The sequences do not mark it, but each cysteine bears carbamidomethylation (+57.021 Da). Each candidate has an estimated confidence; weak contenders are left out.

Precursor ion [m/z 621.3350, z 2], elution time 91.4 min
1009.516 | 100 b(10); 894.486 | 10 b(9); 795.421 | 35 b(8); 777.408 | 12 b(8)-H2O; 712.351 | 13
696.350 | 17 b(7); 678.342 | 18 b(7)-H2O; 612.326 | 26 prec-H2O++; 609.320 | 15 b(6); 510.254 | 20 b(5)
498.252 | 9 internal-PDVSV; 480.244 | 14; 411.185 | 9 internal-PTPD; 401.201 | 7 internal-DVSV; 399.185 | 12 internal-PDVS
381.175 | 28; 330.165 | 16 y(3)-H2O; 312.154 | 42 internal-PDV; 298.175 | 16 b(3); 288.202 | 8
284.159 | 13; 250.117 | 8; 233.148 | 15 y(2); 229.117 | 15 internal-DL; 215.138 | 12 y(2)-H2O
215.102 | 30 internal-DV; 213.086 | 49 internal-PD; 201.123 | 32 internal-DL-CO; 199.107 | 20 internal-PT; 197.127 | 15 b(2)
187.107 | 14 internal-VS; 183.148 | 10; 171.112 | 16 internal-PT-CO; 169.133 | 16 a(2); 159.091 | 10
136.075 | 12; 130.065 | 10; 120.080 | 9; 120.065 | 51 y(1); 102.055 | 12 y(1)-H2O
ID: VPTPDVSVVDLT (almost certain)
Molecular formula: C55H92N12O20
Calculated monoisotopic mass: 1240.6551 Da
Explained intensity: 83%
Backbone bonds with an ion: 9 of 11
Stretches of unproven order: V1-P2, P4-D5

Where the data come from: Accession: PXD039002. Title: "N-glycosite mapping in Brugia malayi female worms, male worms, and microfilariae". The material is from Brugia malayi. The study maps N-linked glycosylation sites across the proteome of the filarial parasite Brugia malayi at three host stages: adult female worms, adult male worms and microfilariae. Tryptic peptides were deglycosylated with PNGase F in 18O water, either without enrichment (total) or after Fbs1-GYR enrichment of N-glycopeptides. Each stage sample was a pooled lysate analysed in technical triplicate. Proteolytic enzyme: trypsin. Setup: Q Exactive, HCD.